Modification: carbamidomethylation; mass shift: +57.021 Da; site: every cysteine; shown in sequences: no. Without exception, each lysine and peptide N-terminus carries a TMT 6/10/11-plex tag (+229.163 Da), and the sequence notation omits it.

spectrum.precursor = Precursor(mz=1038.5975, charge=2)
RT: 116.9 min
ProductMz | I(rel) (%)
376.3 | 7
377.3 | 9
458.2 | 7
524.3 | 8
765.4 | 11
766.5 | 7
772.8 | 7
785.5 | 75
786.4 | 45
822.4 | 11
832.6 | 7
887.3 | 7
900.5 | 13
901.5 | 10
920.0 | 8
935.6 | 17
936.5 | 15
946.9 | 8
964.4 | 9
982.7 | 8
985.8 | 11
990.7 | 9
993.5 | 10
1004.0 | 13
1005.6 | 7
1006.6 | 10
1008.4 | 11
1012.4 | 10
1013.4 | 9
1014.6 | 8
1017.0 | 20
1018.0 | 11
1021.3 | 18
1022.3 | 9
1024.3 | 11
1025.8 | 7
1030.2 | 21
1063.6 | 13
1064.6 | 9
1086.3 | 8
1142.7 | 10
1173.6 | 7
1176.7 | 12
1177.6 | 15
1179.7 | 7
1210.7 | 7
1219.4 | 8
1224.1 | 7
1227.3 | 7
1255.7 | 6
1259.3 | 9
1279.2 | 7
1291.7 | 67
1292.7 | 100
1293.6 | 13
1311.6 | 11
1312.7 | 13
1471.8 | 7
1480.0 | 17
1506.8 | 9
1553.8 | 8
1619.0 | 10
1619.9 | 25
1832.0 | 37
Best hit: FFLQGIQLN[Deamidated]TILPDAR
Posterior probability: 0.99
Other contenders: none close
Formula: C94[13C]4H155N22[15N]O26
Calculated mass: 2075.1618 Da
Protein: Lysosome-associated membrane glycoprotein 1 (LAMP1, P11279)
Measured neutral mass: 2075.180 Da
Matched peaks: b1 at 377.3; y4 at 458.2; b2 at 524.3; b4 at 765.4; b4 iso1 at 766.5; y7 at 785.5; y7 iso1 at 786.4; b5 at 822.4; y8 at 900.5; b6 at 935.6; b7 at 1063.6; b7 iso1 at 1064.6; b8 at 1176.7; b9 at 1291.7; y12 at 1311.6; b12 at 1619.0

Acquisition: The sample comes from Homo sapiens. Sample details: material: formalin-fixed paraffin-embedded tumour tissue; clinical group: soft tissue sarcoma; mixed: 10 sarcoma patient samples plus pooled reference; fraction: high-pH fraction 05. Digested with trypsin. For these measurements the instrument was Orbitrap Fusion Lumos and fragmentation was done by CID. Fragment tolerance: 0.5 m/z.